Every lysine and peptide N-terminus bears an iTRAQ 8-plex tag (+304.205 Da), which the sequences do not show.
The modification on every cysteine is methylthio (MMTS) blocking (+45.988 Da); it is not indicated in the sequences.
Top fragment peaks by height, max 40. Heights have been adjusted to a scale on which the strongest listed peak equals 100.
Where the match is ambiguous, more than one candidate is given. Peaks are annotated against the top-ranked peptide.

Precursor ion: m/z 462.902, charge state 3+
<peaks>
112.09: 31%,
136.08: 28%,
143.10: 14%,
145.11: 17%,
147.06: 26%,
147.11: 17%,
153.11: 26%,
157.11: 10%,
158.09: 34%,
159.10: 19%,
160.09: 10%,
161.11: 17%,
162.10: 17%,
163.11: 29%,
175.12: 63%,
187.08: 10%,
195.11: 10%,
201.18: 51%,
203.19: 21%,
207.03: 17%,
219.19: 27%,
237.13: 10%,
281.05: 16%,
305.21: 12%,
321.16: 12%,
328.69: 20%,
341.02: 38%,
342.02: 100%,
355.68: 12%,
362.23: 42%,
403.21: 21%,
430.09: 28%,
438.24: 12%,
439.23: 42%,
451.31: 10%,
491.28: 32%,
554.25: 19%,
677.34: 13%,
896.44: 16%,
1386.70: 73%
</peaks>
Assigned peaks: prec 1386.70, y(1) 175.12, y(3) 439.23, b(1) 362.23, y(1)-NH3 158.09, b(2) 491.28, Imm-R-NH3 112.09, Imm-Y 136.08, y(4) 554.25, y(7) 896.44, b(4) 677.34, y(5) 2+ 355.68, y(2)-NH3 321.16
Peptide: GEADRDTYR [0.99]
Modifications: only the fixed ones | Chemical formula: C50[13C]7H91N18[15N]O21 | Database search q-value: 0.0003 | Species: Homo sapiens | Observed mass: 1385.684 Da

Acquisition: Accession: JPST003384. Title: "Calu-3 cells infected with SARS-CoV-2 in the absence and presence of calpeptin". The sample material stems from Homo sapiens. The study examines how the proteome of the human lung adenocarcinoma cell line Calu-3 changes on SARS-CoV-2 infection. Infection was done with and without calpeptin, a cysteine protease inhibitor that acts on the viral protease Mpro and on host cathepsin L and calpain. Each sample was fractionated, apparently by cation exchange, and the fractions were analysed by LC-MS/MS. Enzymatic digestion was performed using trypsin. What were the spectra measured on? TripleTOF 5600.